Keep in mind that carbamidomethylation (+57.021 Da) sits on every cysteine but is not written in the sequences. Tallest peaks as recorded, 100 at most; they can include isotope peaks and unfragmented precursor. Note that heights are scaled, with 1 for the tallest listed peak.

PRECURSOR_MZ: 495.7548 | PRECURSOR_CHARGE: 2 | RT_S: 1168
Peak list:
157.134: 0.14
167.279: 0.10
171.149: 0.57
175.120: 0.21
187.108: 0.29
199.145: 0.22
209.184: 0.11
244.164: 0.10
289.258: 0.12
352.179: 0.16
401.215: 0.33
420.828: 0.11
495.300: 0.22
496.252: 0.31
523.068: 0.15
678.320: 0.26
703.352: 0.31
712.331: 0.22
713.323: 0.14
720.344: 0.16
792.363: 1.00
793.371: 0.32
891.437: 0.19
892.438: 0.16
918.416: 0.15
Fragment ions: 175.120 is y1 +R, 401.215 is y3 +PE, 678.320 is y5 +NY, 792.363 is y6 +N, 891.437 is y7 +V, 199.145 is b2 +VV, 171.149 is a2, 793.371 is y6 13C, 892.438 is y7 13C
Call: VVNNYPER, 99%
PTMs: none; Chemical formula: C43H67N13O14; Theoretical neutral mass: 989.4930 Da; Intensity explained: 54%; Bond coverage: 5 of 7

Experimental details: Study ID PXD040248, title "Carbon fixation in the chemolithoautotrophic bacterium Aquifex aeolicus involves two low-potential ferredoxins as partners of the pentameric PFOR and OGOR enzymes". Biological source: Aquifex aeolicus. The sample: strain: VF5; material: cells; medium: SME mineral medium with H2/CO2 and thiosulfate; time: late exponential phase; extract: soluble fraction. Protein cleavage by trypsin. Spectra were acquired by HCD fragmentation; the instrument was Q Exactive.